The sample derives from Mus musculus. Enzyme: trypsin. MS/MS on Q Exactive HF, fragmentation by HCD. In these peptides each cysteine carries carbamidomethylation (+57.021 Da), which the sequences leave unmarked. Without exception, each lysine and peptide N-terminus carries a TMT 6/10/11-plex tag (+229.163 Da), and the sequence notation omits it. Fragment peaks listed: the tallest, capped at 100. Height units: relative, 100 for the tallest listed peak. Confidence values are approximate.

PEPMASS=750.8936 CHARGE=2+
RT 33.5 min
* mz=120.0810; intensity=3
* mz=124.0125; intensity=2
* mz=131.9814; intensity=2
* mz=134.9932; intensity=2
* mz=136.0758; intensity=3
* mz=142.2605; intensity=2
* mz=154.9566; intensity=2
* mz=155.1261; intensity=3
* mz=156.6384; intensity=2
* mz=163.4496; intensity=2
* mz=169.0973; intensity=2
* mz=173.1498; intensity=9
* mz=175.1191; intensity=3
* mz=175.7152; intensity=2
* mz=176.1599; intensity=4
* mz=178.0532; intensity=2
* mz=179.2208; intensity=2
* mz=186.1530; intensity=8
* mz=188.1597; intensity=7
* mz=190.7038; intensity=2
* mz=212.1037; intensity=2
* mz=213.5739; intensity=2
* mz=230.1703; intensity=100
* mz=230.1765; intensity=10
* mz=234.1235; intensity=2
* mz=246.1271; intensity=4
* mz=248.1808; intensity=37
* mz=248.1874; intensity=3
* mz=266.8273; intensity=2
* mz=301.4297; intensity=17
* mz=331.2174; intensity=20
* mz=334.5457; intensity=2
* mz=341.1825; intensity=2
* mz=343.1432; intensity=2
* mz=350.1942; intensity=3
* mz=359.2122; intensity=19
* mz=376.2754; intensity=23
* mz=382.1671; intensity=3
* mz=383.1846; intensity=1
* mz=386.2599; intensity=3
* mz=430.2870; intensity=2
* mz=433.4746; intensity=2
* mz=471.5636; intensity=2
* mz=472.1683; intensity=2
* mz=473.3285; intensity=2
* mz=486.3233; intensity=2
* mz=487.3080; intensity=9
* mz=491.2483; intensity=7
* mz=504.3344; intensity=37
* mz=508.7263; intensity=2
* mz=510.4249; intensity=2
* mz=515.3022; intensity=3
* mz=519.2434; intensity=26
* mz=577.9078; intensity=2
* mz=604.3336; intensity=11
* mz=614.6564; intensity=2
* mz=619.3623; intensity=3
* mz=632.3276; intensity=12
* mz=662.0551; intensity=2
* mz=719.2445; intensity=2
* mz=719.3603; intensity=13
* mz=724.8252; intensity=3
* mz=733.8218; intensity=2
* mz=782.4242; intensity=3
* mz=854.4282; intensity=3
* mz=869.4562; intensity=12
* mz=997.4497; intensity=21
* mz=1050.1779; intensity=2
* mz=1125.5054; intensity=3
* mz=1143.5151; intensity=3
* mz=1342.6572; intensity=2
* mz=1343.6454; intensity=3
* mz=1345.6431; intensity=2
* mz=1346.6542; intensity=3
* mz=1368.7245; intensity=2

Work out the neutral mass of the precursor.
1499.773 Da; that is (m/z − 1.00728) times 2.

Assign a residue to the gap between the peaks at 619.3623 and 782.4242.
The step is 163.0619; tyrosine (Y) has residue mass 163.0633 and matches it.

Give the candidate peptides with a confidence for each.
ECLSYDQK [99%]

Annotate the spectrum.
136.0758	immonium Y
230.1703	cleaved tag
331.2174	a1
359.2122	b1
376.2754	y1
486.3233	y2-H2O
487.3080	y2-NH3
491.2483	a2
504.3344	y2
519.2434	b2
604.3336	a3
619.3623	y3
632.3276	b3
719.3603	b4
782.4242	y4
869.4562	y5
997.4497	b6
1125.5054	b7